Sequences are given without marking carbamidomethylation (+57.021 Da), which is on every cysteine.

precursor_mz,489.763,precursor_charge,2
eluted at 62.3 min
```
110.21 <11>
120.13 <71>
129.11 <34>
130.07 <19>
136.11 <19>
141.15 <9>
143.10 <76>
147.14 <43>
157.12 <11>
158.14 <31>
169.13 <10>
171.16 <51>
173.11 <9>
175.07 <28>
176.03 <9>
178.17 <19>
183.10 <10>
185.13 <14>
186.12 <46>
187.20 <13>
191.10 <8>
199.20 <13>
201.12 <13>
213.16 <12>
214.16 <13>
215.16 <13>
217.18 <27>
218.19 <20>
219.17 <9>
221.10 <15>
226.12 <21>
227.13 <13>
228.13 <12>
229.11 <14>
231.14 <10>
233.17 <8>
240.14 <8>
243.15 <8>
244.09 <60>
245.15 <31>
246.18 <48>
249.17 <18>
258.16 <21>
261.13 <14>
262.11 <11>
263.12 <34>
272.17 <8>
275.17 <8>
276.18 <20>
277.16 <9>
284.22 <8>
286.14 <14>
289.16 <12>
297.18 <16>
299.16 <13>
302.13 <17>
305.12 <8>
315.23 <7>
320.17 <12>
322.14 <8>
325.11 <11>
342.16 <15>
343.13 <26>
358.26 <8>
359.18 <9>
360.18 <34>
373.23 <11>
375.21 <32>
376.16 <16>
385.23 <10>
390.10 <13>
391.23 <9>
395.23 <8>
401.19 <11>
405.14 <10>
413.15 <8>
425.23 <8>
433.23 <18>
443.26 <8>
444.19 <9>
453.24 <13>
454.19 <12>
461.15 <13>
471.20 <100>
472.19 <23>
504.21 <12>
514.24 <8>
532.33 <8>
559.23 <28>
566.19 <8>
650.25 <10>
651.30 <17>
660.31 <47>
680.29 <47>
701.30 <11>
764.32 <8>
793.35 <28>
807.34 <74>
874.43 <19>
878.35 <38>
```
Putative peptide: NAINLMFR (90%)
PTMs: none
Theoretical neutral mass: 977.5117 Da
Bonds covered: 6 of 7
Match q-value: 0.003
Measured neutral mass: 977.511 Da
Order not fixed by the main ion series: N1-A2
Peak labels:
175.07 → y1
322.14 → y2
453.24 → y3
566.19 → y4
680.29 → y5
793.35 → y6
186.12 → b2
299.16 → b3
413.15 → b4
305.12 → y2-NH3
169.13 → b2-NH3
395.23 → b4-H2O
158.14 → a2
120.13 → Imm-F

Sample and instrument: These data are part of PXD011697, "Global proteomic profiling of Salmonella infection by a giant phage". The sample material stems from Salmonella phage SPN3US. Sample details: material: cells; medium: M9CA medium with glucose. Proteins were cut into peptides with trypsin. Measurements were performed with Orbitrap Fusion Lumos as the instrument. Fragment masses are of low resolution, good to about 0.5 m/z.